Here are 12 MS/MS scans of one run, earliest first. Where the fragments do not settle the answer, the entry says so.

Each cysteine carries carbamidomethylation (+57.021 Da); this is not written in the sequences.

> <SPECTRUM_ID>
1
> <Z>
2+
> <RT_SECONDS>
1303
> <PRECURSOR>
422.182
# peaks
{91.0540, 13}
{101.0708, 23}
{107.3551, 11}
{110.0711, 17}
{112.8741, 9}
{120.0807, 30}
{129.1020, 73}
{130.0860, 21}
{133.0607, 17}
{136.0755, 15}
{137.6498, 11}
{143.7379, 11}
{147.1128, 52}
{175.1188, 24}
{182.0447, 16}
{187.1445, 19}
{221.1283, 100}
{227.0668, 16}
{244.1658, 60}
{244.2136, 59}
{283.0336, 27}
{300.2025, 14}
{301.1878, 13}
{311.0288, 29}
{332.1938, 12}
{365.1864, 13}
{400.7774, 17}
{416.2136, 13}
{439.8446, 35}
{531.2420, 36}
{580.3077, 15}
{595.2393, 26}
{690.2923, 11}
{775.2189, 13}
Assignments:
mz,ion
120.0807,imm F
129.1020,y1-H2O
130.0860,y1-NH3
147.1128,y1
221.1283,a2
301.1878,y3-CH4SO
365.1864,y3
416.2136,y4-CH4SO
531.2420,y5-CH4SO
595.2393,y5
Peptide call: TFDDAM[Oxidation]K (0.60); or something else (0.40)
Precursor neutral mass: 842.349 Da

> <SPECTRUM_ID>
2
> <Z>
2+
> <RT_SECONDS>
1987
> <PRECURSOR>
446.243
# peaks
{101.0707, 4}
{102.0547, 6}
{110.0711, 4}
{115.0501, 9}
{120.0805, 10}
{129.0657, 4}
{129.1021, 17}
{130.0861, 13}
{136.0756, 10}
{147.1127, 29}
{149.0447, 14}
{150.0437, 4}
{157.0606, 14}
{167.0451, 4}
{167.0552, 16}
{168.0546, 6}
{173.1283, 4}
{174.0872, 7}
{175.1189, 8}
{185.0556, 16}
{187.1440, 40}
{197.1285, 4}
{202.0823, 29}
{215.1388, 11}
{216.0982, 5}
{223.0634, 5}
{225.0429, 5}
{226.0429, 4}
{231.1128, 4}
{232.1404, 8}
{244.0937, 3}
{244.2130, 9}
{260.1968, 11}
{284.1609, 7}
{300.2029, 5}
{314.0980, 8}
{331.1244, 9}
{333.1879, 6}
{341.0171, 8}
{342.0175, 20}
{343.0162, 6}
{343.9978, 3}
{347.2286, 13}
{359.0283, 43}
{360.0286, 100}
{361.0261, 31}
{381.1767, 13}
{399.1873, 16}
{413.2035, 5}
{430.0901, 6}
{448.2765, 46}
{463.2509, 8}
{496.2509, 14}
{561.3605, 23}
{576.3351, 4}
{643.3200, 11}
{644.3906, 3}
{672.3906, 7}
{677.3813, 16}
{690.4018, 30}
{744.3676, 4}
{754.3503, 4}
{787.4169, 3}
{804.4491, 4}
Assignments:
mz,ion
102.0547,imm E
129.1021,y1-H2O
130.0861,y1-NH3
147.1127,y1
174.0872,a2
185.0556,b2-NH3
202.0823,b2
260.1968,y2
314.0980,b3-NH3
331.1244,b3
347.2286,y3
448.2765,y4
561.3605,y5
672.3906,y6-H2O
690.4018,y6
787.4169,y7-NH3
804.4491,y7
Peptide call: SNEITSIK (0.99)
Precursor neutral mass: 890.471 Da

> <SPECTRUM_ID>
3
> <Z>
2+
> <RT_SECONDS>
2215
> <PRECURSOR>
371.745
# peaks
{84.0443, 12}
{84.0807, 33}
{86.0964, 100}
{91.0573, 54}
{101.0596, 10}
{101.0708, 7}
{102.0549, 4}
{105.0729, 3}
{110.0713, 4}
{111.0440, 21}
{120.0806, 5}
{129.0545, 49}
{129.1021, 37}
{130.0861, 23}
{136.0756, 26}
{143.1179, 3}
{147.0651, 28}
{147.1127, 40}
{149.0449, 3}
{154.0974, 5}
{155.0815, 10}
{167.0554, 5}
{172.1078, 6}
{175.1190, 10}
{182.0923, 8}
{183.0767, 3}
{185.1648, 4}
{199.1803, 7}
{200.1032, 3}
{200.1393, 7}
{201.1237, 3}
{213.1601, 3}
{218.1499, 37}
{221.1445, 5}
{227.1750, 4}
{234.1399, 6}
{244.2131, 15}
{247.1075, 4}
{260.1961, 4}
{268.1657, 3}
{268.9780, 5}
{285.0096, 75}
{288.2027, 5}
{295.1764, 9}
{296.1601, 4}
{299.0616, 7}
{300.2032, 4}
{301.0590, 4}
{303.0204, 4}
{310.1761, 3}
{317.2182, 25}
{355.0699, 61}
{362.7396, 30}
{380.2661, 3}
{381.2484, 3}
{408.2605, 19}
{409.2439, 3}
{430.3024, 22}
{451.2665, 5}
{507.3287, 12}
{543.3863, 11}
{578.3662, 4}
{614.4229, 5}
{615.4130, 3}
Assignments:
mz,ion
84.0443,imm Q-NH3
84.0807,imm K-NH3
86.0964,imm L/I
101.0708,a1
129.1021,y1-H2O
130.0861,y1-NH3
147.1127,y1
172.1078,a2
182.0923,b2-H2O
183.0767,b2-NH3
200.1032,b2
200.1393,y2-H2O
201.1237,y2-NH3
218.1499,y2
295.1764,b3-H2O
296.1601,b3-NH3
317.2182,y3
362.7396,prec-H2O++
408.2605,b4-H2O
409.2439,b4-NH3
430.3024,y4
507.3287,b5-H2O
543.3863,y5
578.3662,b6-H2O
614.4229,y6
Peptide call: QALLVAK (0.98)
From protein: Proteasome regulatory subunit, putative (EHI_005870, C4M2M2); Precursor neutral mass: 741.475 Da

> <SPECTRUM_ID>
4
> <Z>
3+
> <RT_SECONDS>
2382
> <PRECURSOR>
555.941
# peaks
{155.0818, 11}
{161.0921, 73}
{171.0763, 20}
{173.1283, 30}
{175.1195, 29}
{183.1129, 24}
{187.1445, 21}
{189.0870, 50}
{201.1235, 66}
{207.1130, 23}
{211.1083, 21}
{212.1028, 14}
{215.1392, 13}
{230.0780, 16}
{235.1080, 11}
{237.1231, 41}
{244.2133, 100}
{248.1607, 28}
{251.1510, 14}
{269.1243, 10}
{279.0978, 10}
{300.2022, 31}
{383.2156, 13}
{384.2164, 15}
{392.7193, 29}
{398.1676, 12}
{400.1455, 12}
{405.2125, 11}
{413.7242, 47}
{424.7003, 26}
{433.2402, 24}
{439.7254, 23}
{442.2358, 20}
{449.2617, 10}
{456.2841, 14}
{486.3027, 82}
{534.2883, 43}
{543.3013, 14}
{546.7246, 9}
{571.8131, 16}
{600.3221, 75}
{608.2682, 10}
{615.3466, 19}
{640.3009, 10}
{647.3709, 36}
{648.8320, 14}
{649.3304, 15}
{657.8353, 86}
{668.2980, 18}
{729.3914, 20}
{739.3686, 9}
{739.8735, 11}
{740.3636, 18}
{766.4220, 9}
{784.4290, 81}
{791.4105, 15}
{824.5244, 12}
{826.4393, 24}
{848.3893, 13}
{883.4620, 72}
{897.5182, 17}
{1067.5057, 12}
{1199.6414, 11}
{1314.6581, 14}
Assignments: none made
Peptide call: not identified
Precursor neutral mass: 1664.801 Da

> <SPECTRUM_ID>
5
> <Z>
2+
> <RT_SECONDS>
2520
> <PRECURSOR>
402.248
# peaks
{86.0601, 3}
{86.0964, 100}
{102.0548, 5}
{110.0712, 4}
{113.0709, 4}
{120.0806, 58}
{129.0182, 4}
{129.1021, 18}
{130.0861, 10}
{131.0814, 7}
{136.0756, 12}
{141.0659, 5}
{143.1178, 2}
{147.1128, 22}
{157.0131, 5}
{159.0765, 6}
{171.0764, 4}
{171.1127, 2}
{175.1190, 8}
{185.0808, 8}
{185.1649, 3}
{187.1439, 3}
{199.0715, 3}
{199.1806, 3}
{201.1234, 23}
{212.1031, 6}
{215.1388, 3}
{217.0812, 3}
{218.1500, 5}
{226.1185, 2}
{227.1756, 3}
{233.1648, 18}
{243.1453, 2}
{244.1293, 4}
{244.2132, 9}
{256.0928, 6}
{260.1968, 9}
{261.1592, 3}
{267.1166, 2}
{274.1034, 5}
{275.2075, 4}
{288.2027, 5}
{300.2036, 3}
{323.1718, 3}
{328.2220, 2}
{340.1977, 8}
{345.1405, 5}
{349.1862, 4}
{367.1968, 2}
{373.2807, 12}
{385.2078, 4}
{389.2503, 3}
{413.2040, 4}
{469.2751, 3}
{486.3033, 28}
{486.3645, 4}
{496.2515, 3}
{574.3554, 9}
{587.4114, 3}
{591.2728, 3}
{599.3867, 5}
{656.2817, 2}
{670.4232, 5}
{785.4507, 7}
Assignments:
mz,ion
86.0964,imm L/I
102.0548,a1
129.1021,y1-H2O
130.0861,y1-NH3
147.1128,y1
199.0715,b2-H2O
217.0812,b2
260.1968,y2
328.2220,TIL internal
373.2807,y3
413.2040,b4-H2O
486.3645,y4
587.4114,y5
Peptide call: ESTILIK (0.80); or ESTLLLK (0.05); or something else (0.15)
Precursor neutral mass: 802.481 Da
Another precursor seems to contribute: FIGTDALPNKK (3+), giving b2 261.1592, y2 275.2075, y3 389.2503, y4 486.3033, y5 599.3867, y6 670.4232, y7 785.4507

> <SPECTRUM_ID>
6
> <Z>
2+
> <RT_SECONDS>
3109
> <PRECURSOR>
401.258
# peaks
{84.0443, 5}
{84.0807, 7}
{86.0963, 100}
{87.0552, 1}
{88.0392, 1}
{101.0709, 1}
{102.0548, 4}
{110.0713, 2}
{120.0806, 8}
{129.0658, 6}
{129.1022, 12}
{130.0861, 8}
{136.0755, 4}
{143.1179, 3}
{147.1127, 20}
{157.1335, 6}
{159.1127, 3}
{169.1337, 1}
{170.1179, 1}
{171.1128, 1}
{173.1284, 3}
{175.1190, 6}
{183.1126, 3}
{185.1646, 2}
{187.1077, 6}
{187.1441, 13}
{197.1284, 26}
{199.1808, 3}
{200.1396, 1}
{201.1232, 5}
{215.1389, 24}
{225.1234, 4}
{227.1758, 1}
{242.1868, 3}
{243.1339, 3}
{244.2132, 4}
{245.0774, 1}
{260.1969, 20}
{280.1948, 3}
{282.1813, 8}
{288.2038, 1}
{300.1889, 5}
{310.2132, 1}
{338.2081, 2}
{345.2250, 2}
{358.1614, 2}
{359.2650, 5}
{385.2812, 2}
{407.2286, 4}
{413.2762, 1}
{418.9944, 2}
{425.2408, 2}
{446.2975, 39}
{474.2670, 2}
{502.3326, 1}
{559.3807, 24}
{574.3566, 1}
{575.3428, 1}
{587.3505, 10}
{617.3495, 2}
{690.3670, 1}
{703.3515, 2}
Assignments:
mz,ion
84.0443,imm E-H2O
84.0807,imm K-NH3
86.0963,imm L/I
102.0548,a1
129.1022,y1-H2O
130.0861,y1-NH3
147.1127,y1
159.1127,SV-CO internal
173.1284,IS-CO internal
183.1126,IS-H2O internal
187.1077,SV internal
199.1808,II-CO internal
201.1232,IS internal
215.1389,a2
225.1234,b2-H2O
227.1758,II internal
242.1868,y2-H2O
243.1339,b2
260.1969,y2
280.1948,y5++
282.1813,ISV-H2O internal
300.1889,ISV internal
338.2081,b3-H2O
359.2650,y3
413.2762,IISV internal
425.2408,b4-H2O
446.2975,y4
559.3807,y5
Peptide call: EIISVIK (0.85); or something else (0.15)
From protein: Uncharacterized protein (EHI_167700, C4M7Z1); Precursor neutral mass: 800.501 Da

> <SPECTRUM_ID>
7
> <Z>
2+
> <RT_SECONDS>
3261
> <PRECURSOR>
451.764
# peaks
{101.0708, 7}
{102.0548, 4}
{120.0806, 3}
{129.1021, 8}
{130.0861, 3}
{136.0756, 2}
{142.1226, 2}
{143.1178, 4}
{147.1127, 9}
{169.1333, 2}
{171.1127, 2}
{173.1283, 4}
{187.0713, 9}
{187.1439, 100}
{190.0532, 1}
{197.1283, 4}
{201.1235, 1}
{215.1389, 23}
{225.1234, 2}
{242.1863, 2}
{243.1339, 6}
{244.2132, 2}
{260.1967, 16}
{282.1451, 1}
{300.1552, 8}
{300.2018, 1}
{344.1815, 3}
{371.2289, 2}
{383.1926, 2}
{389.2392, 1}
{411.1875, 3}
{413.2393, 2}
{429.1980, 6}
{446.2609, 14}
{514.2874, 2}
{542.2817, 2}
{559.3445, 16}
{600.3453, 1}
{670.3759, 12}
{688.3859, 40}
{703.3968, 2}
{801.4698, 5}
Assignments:
mz,ion
102.0548,a1
129.1021,y1-H2O
130.0861,y1-NH3
147.1127,y1
215.1389,a2
225.1234,b2-H2O
243.1339,b2
282.1451,b3-H2O
300.1552,b3
371.2289,y3-H2O
383.1926,b4-H2O
389.2392,y3
514.2874,b5
Peptide call: EIGTLIEK (0.20); or EIGTLEIK (0.10); or SVVDIEIK (0.10); or something else (0.60)
Precursor neutral mass: 901.513 Da

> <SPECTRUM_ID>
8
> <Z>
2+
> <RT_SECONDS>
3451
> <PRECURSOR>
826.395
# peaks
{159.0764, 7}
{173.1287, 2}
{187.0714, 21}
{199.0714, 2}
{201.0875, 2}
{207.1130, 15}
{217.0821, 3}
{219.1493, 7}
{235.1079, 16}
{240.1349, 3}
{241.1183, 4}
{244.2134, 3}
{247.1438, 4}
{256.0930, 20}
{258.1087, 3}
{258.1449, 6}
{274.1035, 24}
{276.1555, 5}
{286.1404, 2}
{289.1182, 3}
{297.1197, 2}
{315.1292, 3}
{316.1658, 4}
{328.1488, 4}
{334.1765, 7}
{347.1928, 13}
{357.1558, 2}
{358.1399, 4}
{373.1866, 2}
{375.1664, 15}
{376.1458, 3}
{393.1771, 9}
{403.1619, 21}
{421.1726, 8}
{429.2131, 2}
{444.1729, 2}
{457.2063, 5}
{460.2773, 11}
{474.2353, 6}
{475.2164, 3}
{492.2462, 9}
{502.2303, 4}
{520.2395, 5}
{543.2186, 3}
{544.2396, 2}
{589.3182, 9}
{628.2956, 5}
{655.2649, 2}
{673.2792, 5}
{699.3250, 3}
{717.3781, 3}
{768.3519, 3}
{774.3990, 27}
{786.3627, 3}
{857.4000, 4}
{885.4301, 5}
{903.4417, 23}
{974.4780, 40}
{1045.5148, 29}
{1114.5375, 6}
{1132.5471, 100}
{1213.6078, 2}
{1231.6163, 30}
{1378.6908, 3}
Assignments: none made
Peptide call: none found
Precursor neutral mass: 1650.775 Da

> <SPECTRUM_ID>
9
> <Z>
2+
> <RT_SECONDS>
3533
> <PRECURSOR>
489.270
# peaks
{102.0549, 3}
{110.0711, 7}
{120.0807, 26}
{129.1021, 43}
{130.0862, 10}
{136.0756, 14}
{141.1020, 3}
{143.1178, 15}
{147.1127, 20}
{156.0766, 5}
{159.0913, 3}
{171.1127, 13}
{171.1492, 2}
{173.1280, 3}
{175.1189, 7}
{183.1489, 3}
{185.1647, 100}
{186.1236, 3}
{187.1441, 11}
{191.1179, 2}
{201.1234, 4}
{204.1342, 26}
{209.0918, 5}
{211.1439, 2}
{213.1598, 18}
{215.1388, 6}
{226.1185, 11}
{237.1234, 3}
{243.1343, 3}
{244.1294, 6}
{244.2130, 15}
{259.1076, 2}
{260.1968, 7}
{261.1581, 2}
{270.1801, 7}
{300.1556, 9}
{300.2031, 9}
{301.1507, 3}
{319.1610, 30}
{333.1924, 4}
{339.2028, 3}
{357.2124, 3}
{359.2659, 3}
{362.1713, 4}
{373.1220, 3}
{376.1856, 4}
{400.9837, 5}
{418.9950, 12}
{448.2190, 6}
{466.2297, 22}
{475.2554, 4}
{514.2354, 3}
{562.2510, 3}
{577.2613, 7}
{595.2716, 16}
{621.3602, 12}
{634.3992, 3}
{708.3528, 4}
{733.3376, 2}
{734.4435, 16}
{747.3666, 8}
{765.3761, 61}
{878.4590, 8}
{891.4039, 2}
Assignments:
mz,ion
129.1021,y1-H2O
130.0862,y1-NH3
147.1127,y1
226.1185,b2-H2O
244.1294,b2
260.1968,y2
339.2028,b3-H2O
357.2124,b3
Peptide call: KDIDVM[Oxidation]IK (0.50); or something else (0.50)
Precursor neutral mass: 976.525 Da

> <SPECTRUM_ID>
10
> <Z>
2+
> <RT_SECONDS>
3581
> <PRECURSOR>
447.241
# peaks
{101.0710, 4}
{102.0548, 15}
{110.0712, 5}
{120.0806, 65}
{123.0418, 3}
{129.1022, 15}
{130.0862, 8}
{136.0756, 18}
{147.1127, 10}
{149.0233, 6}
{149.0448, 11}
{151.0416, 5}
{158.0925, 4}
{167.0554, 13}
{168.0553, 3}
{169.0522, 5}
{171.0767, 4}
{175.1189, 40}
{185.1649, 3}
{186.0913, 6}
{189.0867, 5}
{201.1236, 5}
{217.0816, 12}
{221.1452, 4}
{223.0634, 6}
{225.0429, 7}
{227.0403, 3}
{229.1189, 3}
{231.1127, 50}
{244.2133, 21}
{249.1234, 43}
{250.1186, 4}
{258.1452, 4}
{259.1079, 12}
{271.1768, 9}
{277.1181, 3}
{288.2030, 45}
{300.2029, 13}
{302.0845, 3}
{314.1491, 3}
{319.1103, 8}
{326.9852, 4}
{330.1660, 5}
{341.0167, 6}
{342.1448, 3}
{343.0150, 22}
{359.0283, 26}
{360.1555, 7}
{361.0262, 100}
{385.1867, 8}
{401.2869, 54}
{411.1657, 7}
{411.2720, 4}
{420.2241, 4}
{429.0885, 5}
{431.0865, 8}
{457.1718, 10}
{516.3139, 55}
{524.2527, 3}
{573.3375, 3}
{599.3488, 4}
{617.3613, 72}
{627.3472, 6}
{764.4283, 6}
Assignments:
mz,ion
102.0548,a1
120.0806,imm F
158.0925,y1-NH3
175.1189,y1
189.0867,TD-CO internal
201.1236,DI-CO internal
217.0816,TD internal
229.1189,DI internal
249.1234,a2
259.1079,b2-H2O
271.1768,y2-NH3
277.1181,b2
288.2030,y2
330.1660,TDI internal
360.1555,b3-H2O
401.2869,y3
516.3139,y4
599.3488,y5-H2O
617.3613,y5
764.4283,y6
Peptide call: EFTDILR (0.99)
From protein: Vesicle-fusing ATPase (EHI_004640, C4LYS4); Precursor neutral mass: 892.467 Da

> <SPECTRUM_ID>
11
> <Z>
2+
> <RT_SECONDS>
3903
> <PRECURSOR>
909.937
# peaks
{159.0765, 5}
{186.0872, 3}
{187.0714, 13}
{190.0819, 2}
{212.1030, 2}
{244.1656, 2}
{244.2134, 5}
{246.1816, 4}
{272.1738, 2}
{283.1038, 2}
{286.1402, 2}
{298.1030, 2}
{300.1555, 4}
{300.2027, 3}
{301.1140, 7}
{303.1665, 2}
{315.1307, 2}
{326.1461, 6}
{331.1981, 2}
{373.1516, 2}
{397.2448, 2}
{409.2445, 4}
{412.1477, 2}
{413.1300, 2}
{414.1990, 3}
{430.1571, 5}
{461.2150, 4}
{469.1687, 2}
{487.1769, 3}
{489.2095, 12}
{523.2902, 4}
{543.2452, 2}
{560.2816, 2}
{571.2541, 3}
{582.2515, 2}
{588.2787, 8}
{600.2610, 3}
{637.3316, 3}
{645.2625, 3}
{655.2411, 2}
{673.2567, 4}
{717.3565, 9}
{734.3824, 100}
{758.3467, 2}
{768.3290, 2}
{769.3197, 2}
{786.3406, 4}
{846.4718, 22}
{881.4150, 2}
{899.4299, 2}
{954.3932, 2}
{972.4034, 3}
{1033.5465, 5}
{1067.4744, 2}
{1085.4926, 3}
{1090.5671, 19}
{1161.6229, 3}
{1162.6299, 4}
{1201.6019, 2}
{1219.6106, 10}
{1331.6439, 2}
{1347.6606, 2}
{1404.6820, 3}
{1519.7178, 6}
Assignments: none made
Peptide call: no reliable match
Precursor neutral mass: 1817.859 Da

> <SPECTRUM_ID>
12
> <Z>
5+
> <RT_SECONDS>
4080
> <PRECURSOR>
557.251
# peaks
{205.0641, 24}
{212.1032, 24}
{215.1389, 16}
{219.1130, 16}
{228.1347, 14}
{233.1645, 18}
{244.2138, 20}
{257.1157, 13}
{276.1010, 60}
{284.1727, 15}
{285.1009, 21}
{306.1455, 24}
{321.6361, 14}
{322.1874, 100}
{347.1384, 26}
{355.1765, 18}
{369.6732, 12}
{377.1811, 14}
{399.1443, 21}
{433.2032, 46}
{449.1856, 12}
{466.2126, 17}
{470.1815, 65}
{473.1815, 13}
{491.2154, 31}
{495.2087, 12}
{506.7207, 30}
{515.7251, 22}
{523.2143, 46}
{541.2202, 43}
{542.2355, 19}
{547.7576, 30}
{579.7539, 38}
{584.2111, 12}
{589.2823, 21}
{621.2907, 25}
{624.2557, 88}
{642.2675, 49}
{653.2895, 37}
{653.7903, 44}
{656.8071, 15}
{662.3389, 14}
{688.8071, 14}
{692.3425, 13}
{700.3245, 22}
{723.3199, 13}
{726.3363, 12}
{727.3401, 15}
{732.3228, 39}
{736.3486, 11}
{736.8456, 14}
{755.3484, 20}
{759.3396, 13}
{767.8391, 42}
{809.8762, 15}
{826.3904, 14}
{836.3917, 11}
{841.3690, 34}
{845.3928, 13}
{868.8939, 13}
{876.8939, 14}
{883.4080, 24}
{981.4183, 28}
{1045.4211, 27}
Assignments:
mz,ion
228.1347,b2
433.2032,y3
653.7903,y10++
Peptide call: INGIERSDDDDFVEETEEQKEER (0.30); or something else (0.70)
Precursor neutral mass: 2781.219 Da

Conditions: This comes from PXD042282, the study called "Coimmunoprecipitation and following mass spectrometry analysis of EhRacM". Sample species: Entamoeba histolytica HM-1:IMSS. Recorded for this sample: strain: HM-1:IMSS; material: trophozoites; genotype: HA-EhRacM overexpression; treatment: DSP crosslinking; medium: BIS medium; extract: anti-HA co-immunoprecipitation eluate. Peptides were produced with trypsin as the protease. MS used: Orbitrap Fusion Lumos.